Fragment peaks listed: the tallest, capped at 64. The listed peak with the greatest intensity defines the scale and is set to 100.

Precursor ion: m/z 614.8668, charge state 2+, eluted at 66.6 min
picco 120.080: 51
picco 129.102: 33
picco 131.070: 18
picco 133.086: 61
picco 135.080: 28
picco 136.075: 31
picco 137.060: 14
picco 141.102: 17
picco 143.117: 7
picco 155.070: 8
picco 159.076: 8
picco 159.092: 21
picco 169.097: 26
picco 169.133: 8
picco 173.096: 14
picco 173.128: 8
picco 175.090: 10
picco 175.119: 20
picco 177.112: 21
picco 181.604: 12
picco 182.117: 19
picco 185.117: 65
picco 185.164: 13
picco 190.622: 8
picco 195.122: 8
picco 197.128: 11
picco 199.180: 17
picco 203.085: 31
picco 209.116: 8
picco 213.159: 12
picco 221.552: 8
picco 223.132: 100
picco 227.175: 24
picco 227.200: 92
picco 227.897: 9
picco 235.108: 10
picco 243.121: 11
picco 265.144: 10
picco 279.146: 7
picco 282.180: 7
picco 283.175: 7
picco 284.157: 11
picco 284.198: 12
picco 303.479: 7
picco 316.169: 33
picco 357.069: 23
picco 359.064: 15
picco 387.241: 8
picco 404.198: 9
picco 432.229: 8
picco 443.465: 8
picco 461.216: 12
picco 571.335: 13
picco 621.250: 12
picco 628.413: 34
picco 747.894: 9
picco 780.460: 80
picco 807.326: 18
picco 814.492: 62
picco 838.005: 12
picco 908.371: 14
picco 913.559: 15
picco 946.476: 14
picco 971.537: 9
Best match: MALVWGVIIAR
Confidence: 98%
Other candidates: none in contention
PTMs: none; Molecular formula: C58H97N15O12S; Matched intensity: 17%; Protein match: Ectopic P granules protein 5 homolog (Epg5, Q9VE34); Position in protein: 2292-2302; Protein's organism: Drosophila melanogaster; Observed mass: 1227.719 Da
Peak identities:
- y1+ +R, 175.119
- y6+, 628.413
- y7+ +W, 814.492
- y8+ +V, 913.559
- b2+ +MA, 203.085
- b3+ +L, 316.169
- a2+, 175.090
- Imm-W, 159.092
Likely co-fragmented peptide: LIVLDFYATWC[+57.0215]GPC[+57.0215]K, charge 3, m/z 614.97; its peaks: b2+ 227.175, y3+ 404.198, y4+ 461.216, y5+ 621.250, y6+ 807.326, y7+ 908.371

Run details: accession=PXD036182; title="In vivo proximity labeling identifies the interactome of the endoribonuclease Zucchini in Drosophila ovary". Sample from Drosophila melanogaster. Ovaries lysed in SDS, acetone precipitated, urea denatured, reduced, alkylated, trypsin digested; biotinylated peptides enriched on streptavidin beads and eluted with acetonitrile/TFA; label-free LC-MS/MS on Orbitrap Eclipse. Conditions of this sample: material: ovary; extract: streptavidin-enriched biotinylated peptides. Proteins were proteolysed with trypsin. Spectra from Orbitrap Eclipse, fragmentation method HCD.